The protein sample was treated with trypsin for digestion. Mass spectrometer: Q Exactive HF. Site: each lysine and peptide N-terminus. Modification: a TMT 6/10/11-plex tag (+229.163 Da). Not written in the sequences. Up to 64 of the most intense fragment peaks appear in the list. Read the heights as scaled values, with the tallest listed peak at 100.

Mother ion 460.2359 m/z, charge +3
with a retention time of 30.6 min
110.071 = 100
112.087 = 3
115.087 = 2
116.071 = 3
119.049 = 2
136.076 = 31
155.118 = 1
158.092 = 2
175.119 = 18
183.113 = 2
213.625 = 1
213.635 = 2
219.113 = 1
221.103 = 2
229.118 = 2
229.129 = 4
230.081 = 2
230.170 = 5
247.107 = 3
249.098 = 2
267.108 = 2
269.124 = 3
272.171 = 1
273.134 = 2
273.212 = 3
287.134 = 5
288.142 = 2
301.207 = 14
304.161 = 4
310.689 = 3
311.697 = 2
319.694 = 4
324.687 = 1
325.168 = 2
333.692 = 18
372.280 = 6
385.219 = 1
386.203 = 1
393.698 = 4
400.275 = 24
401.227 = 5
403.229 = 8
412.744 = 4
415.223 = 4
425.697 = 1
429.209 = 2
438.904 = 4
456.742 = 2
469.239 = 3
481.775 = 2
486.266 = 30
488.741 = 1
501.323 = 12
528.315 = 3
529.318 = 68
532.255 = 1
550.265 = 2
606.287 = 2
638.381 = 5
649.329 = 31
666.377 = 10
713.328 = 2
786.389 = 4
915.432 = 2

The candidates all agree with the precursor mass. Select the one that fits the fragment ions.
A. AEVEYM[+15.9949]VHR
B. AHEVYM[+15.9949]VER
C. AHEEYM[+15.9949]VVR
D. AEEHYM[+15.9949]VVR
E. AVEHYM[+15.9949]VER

(E)
Matched b and y ions per candidate: 4 for A, 10 for B, 2 for C, 2 for D and 13 for E.

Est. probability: 99%
What each peak is: {"y1": 175.119, "y2": 304.161, "y3": 403.229, "y4": 550.265, "y5": 713.328, "y6^2": 425.697, "b1": 301.207, "b2": 400.275, "b3": 529.318, "b4": 666.377, "b4^2": 333.692, "b5^2": 415.223, "b6^2": 488.741, "y1-17": 158.092, "y2-17": 287.134, "y3-18": 385.219, "y3-17": 386.203, "y4-64": 486.266, "y4-18": 532.255, "y5-64": 649.329, "y6-64": 786.389, "y6-64^2": 393.698, "y7-64": 915.432, "b4-18^2": 324.687, "a1": 273.212, "a2": 372.280, "a3": 501.323, "a4": 638.381, "precursor-64^3": 438.904, "int VE": 229.118, "int EH-18": 249.098, "int EH": 267.108, "immonium H": 110.071, "immonium R-17": 112.087, "immonium Y": 136.076, "tag ion": 230.170}